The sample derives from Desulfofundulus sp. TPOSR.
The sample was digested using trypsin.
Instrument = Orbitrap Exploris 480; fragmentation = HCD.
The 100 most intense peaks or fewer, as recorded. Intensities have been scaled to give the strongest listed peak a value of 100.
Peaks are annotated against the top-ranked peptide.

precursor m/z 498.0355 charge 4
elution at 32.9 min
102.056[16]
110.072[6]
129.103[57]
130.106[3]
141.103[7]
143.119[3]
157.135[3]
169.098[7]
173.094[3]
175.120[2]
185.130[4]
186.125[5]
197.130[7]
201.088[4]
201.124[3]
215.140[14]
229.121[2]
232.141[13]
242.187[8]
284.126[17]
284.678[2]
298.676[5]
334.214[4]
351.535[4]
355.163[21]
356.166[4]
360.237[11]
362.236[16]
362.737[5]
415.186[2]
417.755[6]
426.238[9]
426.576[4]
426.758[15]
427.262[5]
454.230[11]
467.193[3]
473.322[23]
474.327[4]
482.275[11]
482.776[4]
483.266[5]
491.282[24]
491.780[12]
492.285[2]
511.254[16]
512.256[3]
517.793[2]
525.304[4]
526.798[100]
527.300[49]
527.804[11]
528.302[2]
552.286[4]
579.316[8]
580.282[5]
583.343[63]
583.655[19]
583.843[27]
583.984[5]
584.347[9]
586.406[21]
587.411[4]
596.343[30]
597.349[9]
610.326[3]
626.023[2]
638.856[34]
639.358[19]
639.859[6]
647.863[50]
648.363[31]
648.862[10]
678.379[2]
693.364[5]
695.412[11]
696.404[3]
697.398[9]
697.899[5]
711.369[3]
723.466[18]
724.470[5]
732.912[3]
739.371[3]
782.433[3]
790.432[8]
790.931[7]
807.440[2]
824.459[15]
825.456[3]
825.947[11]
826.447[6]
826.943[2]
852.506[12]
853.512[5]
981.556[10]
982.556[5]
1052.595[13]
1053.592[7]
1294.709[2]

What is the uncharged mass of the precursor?
By the relation M = (m/z − 1.00728) × 4, M is 1988.113 Da.

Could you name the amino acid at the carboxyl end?
Arginine, R.

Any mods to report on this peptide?
No modifications to list.

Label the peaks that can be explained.
- y1, 175.120
- y2, 232.141
- y3, 360.237
- y4, 473.322
- y5, 586.406
- y6, 723.466
- y6²⁺, 362.236
- y7, 852.506
- y7²⁺, 426.758
- y8, 981.556
- y8²⁺, 491.282
- y9, 1052.595
- y9²⁺, 526.798
- y9³⁺, 351.535
- y10²⁺, 583.343
- y11, 1294.709
- y11²⁺, 647.863
- y12²⁺, 697.398
- y13²⁺, 732.912
- y14²⁺, 790.432
- y15²⁺, 825.947
- y17³⁺, 626.023
- b2, 242.187
- b5, 525.304
- b6, 596.343
- b6²⁺, 298.676
- b7, 695.412
- b8, 824.459
- y7-H2O²⁺, 417.755
- y8-H2O²⁺, 482.275
- y9-H2O²⁺, 517.793
- y11-H2O²⁺, 638.856
- b4-NH3²⁺, 197.130
- b6-NH3, 579.316
- b7-NH3, 678.379
- b13-H2O²⁺, 693.364
- internal-PA-CO, 141.103
- internal-IA-CO, 157.135
- internal-PA, 169.098
- internal-AE-CO, 173.094
- internal-IA, 185.130
- internal-KG, 186.125
- internal-AE, 201.088
- internal-VE-CO, 201.124
- internal-VE, 229.121
- internal-PAD, 284.126
- internal-PADA, 355.163
- internal-DAVE, 415.186
- internal-PADAV, 454.230
- internal-AEEH, 467.193
- imm(E), 102.056
- imm(H), 110.072
- internal-PADA M+1, 356.166
- y6²⁺ M+1, 362.737
- y7²⁺ M+1, 427.262
- y4 M+1, 474.327
- y8-H2O²⁺ M+1, 482.776
- y8²⁺ M+1, 491.780
- y8²⁺ M+2, 492.285
- y9²⁺ M+1, 527.300
- y9²⁺ M+2, 527.804
- y9²⁺ M+3, 528.302
- y10²⁺ M+1, 583.843
- y10²⁺ M+2, 584.347
- y5 M+1, 587.411
- b6 M+1, 597.349
- y11-H2O²⁺ M+1, 639.358
- y11-H2O²⁺ M+2, 639.859
- y11²⁺ M+1, 648.363
- y11²⁺ M+2, 648.862
- y12²⁺ M+1, 697.899
- y6 M+1, 724.470
- y14²⁺ M+1, 790.931
- b8 M+1, 825.456
- y15²⁺ M+1, 826.447
- y15²⁺ M+2, 826.943
- y7 M+1, 853.512
- y8 M+1, 982.556
- y9 M+1, 1053.592

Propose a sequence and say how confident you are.
LKPADAVEIAEEHLLKGR - firm

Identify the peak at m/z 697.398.
mz=697.398; ion=y12²⁺; description=the last 12 residues (VEIAEEHLLKGR), charge 2+

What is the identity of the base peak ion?
The peak at m/z 526.798 belongs to y9²⁺, i.e. the last 9 residues (AEEHLLKGR), charge 2+.